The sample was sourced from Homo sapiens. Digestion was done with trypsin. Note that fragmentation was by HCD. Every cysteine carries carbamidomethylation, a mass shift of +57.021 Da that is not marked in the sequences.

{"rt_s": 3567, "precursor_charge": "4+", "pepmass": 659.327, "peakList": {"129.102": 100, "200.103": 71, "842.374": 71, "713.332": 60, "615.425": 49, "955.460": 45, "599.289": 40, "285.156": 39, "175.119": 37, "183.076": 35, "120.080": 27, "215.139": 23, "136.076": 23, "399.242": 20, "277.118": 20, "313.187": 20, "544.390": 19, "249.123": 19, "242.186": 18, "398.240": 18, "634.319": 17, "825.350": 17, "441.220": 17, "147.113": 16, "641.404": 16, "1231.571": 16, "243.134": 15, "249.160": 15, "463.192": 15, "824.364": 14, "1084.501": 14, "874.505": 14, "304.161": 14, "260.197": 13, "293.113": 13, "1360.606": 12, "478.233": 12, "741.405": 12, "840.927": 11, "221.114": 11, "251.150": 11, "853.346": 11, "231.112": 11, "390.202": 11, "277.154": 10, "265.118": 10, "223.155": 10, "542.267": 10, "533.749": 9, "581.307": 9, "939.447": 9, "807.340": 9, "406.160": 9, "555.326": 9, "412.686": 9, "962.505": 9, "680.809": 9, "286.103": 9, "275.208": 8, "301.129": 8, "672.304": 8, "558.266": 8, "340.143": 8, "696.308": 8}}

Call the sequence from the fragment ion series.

In neutral form, the 4+ precursor at m/z 659.327 has a mass of 2633.279 Da.

The y ladder begins at 19.018 (water plus a proton) and is read from the C-terminus:
y1 175.119: +156.101 = R
y2 304.161: +129.042 = E
y3 441.220: +137.059 = H
y4 542.267: +101.047 = T
y5 599.289: +57.022 = G
y6 713.332: +114.043 = N
y7 842.374: +129.042 = E
y8 955.460: +113.086 = L/I
y9 1084.501: +129.041 = E
y10 1231.571: +147.070 = F
y11 1360.606: +129.035 = E
Delta (MH+ - last y): 1273.68 = a gap (residues unknown)

b-ion ladder, read starting at the N-terminus, from a single proton (1.007):
b2 200.103: +199.096 = perhaps A + Q (order unknown)
b3 313.187: +113.084 = L/I
b5 555.326: +242.139 = perhaps E + L/I, or K + N (order unknown)
b6 741.405: +186.079 = W

Joining the ladders at b 741.405 and y 1360.606: 533.28 = a gap (residues unknown)

Sequence with mass gaps: <gap 199.096>L<gap 242.139>W<gap 533.28>EFELENGTHER. Mass does not tell L from I, so L stands for either.

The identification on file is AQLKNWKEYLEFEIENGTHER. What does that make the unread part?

The gap of 199.096 is AQ, calculated 199.096.
The gap of 242.139 is KN, calculated 242.138.
The gap of 533.28 is KEYL, calculated 533.285.
Whole peptide: calculated 2633.287 Da, measured 2633.279.

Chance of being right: 0.99
Marked peaks:
- imm F, 120.080
- imm Y, 136.076
- y1, 175.119
- b2-NH3, 183.076
- b2, 200.103
- internal LE-CO, 215.139
- y3++, 221.114
- internal LK, 242.186
- internal LE, 243.134
- internal EF-CO, 249.123
- internal YL-CO, 249.160
- internal EY-CO, 265.118
- internal EF, 277.118
- internal YL, 277.154
- internal EY, 293.113
- internal NW, 301.129
- y2, 304.161
- b3, 313.187
- internal LEF, 390.202
- internal EFE, 406.160
- y7-H2O++, 412.686
- y3, 441.220
- y8++, 478.233
- y9-H2O++, 533.749
- y4, 542.267
- b5, 555.326
- internal NWKE, 558.266
- b9++, 581.307
- y5, 599.289
- y11++, 680.809
- y6-NH3, 696.308
- y6, 713.332
- b6, 741.405
- y7-H2O, 824.364
- y7-NH3, 825.350
- y7, 842.374
- y8, 955.460
- y9, 1084.501
- y10, 1231.571
- y11, 1360.606